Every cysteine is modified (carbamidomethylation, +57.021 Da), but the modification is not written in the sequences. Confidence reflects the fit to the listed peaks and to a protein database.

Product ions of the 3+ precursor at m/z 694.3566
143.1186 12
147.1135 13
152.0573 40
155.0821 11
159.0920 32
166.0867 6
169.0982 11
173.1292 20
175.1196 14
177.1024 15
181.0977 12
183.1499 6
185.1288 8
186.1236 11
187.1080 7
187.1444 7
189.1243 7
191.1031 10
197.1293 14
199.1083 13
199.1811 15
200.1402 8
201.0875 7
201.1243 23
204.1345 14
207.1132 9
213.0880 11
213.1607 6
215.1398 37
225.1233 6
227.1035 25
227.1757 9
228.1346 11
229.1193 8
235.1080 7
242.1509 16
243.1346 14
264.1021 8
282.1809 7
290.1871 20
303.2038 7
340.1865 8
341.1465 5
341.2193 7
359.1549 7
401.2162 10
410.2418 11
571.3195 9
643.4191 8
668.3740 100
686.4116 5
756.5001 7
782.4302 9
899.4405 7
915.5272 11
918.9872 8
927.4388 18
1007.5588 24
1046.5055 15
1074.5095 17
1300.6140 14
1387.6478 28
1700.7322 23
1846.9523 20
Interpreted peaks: -
Rank 1: not identified

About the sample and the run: Organism: Mus musculus. Sample conditions: strain: NOD; material: pancreatic islets. Digestion enzyme: trypsin. Measured on timsTOF. Fragment m/z values are singly charged equivalents where a charge could be assigned, and as recorded otherwise.